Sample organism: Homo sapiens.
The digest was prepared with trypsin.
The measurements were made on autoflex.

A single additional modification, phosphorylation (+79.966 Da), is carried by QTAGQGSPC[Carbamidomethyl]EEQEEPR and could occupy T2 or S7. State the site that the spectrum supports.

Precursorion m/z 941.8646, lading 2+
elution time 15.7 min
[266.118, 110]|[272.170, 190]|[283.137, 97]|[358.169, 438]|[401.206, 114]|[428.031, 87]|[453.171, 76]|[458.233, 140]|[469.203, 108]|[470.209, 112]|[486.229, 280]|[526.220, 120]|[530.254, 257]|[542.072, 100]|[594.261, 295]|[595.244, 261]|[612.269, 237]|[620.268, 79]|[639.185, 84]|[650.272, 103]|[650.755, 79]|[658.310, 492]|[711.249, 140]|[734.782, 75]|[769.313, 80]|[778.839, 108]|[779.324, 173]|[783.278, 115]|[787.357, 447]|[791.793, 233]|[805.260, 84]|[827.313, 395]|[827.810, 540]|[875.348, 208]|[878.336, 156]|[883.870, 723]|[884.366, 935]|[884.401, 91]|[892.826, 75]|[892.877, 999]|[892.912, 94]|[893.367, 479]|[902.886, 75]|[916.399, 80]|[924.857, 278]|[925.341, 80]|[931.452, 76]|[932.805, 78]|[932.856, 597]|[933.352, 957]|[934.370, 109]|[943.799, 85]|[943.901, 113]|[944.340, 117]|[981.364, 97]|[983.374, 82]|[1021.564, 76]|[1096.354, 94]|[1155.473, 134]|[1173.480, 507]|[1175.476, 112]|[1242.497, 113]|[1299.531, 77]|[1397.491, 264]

With the modification on S7 there is a fit to b4 at 358.169, b5 at 486.229 and y14^2+ at 827.313; with it on T2 there is not. So it is S7: QTAGQGS[Phospho]PC[Carbamidomethyl]EEQEEPR.

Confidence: almost certain
Peak labels: 272.170 is y2 | 530.254 is y4 | 658.310 is y5 | 787.357 is y6 | 916.399 is y7 | 1173.480 is y9 | 1397.491 is y11 | 791.793 is y13^2+ | 827.313 is y14^2+ | 358.169 is b4 | 486.229 is b5 | 1155.473 is y9-H2O | 1242.497 is y10-H3PO4 | 1299.531 is y11-H3PO4 | 650.272 is y11-H3PO4^2+ | 783.278 is y13-NH3^2+ | 283.137 is b3-H2O | 469.203 is b5-NH3 | 526.220 is b6-NH3 | 612.269 is b7-H3PO4 | 458.233 is a5 | 892.877 is parent-H3PO4^2+ | 932.856 is parent-H2O^2+ | 933.352 is parent-NH3^2+ | 827.810 is y14^2+ M+1